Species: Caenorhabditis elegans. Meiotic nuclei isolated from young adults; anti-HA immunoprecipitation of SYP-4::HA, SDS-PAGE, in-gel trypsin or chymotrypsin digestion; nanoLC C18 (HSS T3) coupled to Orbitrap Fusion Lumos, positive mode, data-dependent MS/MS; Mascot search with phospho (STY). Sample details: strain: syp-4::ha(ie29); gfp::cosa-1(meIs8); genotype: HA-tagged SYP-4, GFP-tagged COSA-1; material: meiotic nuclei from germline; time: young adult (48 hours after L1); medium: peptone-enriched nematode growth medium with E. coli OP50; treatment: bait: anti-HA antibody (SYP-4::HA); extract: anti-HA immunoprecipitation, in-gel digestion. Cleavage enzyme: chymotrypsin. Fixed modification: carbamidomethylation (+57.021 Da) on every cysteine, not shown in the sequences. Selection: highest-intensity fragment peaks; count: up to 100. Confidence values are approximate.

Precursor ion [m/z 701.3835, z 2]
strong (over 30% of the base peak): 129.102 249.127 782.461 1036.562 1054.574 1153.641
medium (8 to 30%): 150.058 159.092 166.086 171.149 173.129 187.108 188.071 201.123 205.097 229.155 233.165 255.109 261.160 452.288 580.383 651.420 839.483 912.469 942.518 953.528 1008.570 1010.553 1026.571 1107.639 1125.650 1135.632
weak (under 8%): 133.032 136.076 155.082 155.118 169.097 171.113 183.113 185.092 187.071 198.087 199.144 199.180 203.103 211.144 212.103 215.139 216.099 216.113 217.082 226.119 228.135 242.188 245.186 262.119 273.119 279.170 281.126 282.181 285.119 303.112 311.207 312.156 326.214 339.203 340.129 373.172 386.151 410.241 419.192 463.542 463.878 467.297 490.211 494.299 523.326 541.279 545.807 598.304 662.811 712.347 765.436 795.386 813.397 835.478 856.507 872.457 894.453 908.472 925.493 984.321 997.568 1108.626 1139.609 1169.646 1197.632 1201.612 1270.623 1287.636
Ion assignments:
150.058,y1
249.127,y2
242.188,b2
467.297,b5
580.383,b6
651.420,b7
326.214,b7 2+
782.461,b8
839.483,b9
953.528,b10
1054.574,b11
1153.641,b12
282.181,b3-NH3
765.436,b8-NH3
1036.562,b11-H2O
1135.632,b12-H2O
1026.571,a11
1125.650,a12
155.082,int. GP
169.097,int. PA
171.113,int. LG
171.149,int. VV-CO
173.129,int. TV-CO
183.113,int. TV-H2O
198.087,int. NT-H2O
199.144,int. VV
201.123,int. TV
216.099,int. NT
226.119,int. GPA
255.109,int. GNT-H2O
273.119,int. GNT
303.112,int. MGN
339.203,int. LGPA
541.279,int. PALAMG
What it could be:
* KLGPALAMGNTVVM | high
Mods: none
Elemental formula: C61H108N16O17S2
Monoisotopic mass: 1400.7520 Da
Precursor mass error: +0.3 ppm
Matched intensity: 54%
Measured neutral mass: 1400.752 Da
Termini: one end was not made by the enzyme